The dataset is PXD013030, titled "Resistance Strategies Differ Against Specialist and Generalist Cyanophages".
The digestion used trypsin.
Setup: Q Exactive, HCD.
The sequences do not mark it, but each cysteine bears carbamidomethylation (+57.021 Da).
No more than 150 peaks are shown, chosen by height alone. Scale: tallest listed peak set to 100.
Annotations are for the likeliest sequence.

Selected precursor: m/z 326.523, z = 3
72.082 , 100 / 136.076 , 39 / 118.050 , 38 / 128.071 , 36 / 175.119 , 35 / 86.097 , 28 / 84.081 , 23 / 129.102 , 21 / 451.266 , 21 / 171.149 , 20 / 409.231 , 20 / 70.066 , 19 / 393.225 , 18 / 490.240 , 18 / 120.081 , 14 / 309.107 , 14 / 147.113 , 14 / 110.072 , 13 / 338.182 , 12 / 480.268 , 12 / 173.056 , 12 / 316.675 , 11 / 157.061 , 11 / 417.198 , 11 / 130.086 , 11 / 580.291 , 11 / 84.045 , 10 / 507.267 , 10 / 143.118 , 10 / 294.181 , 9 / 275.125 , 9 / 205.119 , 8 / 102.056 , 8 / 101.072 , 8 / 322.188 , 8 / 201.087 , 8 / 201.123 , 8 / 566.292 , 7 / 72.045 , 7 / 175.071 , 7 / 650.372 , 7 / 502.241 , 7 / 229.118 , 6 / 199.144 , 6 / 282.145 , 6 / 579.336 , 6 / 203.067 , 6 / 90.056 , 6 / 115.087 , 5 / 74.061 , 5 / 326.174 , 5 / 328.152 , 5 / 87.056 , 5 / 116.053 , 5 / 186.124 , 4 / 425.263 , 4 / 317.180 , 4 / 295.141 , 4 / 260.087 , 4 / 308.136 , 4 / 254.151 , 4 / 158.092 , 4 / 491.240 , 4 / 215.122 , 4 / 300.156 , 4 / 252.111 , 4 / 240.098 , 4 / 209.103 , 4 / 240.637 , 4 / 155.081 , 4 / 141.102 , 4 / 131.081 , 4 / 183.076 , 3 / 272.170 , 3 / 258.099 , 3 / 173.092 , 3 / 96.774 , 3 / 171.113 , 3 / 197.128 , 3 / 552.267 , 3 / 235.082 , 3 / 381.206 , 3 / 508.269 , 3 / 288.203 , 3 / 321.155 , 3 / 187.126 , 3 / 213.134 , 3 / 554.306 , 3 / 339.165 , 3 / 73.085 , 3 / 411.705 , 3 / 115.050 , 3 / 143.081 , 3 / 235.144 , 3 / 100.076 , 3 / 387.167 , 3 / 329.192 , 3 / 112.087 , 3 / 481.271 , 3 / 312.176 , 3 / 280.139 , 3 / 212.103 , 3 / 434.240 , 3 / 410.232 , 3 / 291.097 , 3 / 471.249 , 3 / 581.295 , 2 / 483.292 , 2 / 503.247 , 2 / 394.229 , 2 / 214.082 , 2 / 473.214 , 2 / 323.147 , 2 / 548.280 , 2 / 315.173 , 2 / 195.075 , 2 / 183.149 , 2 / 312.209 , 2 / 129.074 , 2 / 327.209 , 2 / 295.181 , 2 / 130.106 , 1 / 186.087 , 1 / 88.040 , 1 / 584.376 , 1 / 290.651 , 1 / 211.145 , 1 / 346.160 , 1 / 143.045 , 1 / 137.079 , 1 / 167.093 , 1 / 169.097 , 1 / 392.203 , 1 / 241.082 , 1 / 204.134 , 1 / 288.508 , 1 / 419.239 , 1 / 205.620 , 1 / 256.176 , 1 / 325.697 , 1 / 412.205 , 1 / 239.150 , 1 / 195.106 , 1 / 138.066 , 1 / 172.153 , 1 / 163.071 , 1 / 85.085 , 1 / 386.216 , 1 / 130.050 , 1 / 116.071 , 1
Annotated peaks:
175.12  y1
312.18  y2
409.23  y3
205.12  y3++
199.14  b2
158.09  y1-NH3
392.20  y3-NH3
381.21  y7-H2O++
171.15  a2
282.15  internal AVE-H2O
300.16  internal AVE
70.07  imm P
72.08  imm V
84.05  imm E-H2O
102.06  imm E
110.07  imm H
112.09  imm R-NH3
73.09  imm V 13C
172.15  a2 13C
205.62  y3++ 13C
410.23  y3 13C
Possible sequences: {"VVAAVEPHR": "65%"}